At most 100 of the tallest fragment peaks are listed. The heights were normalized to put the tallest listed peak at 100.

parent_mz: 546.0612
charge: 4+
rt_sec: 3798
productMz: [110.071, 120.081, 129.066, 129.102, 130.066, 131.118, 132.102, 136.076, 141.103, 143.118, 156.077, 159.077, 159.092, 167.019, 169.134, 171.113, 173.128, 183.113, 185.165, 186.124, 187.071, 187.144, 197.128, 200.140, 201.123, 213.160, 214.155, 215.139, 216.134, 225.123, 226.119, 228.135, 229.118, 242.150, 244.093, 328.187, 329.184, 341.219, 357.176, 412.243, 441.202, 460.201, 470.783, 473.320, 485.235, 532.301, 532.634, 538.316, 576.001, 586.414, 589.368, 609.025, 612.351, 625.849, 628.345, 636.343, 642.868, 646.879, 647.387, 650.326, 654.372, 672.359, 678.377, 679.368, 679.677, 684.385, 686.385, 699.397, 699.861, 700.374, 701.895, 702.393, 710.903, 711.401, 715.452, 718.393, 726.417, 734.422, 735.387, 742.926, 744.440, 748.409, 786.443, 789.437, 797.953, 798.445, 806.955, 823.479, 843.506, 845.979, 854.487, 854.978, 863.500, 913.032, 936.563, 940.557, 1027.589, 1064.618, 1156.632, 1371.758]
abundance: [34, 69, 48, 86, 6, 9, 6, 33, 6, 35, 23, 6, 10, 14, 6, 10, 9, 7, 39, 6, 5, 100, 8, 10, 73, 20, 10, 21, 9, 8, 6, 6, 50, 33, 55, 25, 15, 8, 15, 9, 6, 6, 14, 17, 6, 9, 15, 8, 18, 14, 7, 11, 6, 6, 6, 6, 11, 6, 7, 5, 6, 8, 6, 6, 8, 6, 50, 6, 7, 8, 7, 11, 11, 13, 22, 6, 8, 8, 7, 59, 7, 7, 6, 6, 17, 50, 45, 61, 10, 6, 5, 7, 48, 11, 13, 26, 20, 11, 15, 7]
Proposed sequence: GADLVLQISKESPQEIARKV
Estimated probability: 0.99
Modified residues: none
Theoretical neutral mass: 2180.2165 Da
Share of listed intensity explained: 36%
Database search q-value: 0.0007
Protein: Sorbitol dehydrogenase (SORD, Q00796)
Protein's organism: Homo sapiens
Order taken from the database: G1-A2, E15-I16, A17-V20
Interpreted peaks:
129.07 → b2
244.09 → b3
328.19 → int(DLV)
329.18 → a4
341.22 → int(VLQ)
357.18 → b4
470.78 → y8²⁺
473.32 → y4
576.00 → y15³⁺
609.03 → y16³⁺
642.87 → y11²⁺
686.39 → y12²⁺
715.45 → y6
742.93 → y13²⁺
797.95 → y14-H2O²⁺
798.45 → y14-NH3²⁺
806.96 → y14²⁺
843.51 → y7
854.49 → y15-H2O²⁺
854.98 → y15-NH3²⁺
863.50 → y15²⁺
913.03 → y16²⁺
940.56 → y8
1027.59 → y9
1156.63 → y10
1371.76 → y12

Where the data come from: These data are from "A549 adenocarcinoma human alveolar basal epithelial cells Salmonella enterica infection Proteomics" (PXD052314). Species in the dataset: Escherichia coli and Homo sapiens. Experimental condition: strain: A549; material: cells. The peptides went into the measurement without being digested by a protease. Fragmentation by HCD; spectra measured on Orbitrap Exploris 480.